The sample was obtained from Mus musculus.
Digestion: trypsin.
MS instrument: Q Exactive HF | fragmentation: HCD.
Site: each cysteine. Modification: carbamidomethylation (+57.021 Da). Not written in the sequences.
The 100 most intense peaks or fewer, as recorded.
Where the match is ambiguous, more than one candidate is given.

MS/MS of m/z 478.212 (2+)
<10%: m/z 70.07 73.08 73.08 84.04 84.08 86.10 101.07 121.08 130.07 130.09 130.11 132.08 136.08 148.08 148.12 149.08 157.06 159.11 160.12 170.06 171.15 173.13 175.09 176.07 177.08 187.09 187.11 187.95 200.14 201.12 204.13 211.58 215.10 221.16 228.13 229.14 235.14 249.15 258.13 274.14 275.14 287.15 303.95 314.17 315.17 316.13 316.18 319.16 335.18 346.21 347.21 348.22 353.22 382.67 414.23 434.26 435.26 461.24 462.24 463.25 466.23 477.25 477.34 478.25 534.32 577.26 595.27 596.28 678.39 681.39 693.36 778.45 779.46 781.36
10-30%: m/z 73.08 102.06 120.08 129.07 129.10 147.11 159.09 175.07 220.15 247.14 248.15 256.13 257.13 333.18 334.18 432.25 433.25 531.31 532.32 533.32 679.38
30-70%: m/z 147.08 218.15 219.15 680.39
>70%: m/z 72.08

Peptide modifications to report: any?
No modifications to list.

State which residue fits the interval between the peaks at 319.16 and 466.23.
Peak-to-peak difference 147.07; matches phenylalanine (F), residue mass 147.07.

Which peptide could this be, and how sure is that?
SSWEFDGK
Reliability: 99%

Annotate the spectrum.
147.08 (a2), 175.07 (b2), 120.08 (imm(F)), 129.10 (y1-H2O), 147.11 (y1), 102.06 (imm(E)), 159.09 (imm(W)), 204.13 (y2), 157.06 (b2-H2O), 84.08 (imm(K-NH3)), 176.07 (b2 iso1), 466.23 (y4), 148.08 (a2 iso1), 595.27 (y5), 130.09 (y1-NH3), 84.04 (imm(E-H2O)), 130.11 (y1-H2O iso1), 187.11 (y2-NH3), 382.67 (y6-NH3^2+), 319.16 (y3), 577.26 (y5-H2O), 177.08 (b2 iso2), 781.36 (y6), 596.28 (y5 iso1)

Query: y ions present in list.
y1, y2, y3, y4, y5 and y6.

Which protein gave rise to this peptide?
Titin (Ttn, A2ASS6), residues 17631 to 17638.

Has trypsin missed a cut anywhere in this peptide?
No missed sites.